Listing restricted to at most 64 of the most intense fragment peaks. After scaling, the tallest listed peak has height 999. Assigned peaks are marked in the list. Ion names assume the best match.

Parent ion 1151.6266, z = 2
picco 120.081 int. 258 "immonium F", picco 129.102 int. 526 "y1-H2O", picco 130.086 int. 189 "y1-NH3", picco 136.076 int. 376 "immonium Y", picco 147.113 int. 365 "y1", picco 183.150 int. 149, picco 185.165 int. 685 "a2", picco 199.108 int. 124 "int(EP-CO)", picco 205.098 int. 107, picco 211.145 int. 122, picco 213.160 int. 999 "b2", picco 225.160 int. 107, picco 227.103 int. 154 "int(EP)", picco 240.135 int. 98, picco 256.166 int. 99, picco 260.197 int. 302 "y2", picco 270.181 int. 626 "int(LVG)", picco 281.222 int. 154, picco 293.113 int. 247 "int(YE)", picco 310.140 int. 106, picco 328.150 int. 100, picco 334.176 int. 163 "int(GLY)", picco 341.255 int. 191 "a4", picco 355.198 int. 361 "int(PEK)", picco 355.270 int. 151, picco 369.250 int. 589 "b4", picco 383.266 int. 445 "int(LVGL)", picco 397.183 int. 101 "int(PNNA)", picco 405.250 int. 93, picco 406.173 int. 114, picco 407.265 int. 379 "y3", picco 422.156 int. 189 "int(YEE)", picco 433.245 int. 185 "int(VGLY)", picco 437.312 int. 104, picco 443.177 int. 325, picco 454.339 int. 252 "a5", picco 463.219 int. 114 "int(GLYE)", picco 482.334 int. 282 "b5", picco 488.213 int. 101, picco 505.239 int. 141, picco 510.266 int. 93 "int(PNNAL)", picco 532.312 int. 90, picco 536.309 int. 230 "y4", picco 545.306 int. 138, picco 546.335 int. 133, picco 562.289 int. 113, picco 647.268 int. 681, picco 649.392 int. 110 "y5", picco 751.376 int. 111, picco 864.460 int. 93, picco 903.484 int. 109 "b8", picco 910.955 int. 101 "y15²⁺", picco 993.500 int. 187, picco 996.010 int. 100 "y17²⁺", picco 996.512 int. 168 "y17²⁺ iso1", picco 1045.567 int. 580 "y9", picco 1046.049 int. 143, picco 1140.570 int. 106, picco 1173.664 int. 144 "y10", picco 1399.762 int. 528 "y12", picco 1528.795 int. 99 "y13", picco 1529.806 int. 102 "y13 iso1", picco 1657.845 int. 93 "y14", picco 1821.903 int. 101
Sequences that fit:
1. VLVGLYEEPEKPNNALEFLK (0.90)
Modified residues: none
Theoretical neutral mass: 2301.2256 Da
Error: +5.6 ppm
Matched intensity: 73%
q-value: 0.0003

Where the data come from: Source species: Macrostomum lignano. Sample conditions: strain: DV1. The peptides result from digestion with trypsin. Which instrument and fragmentation? Q Exactive and HCD.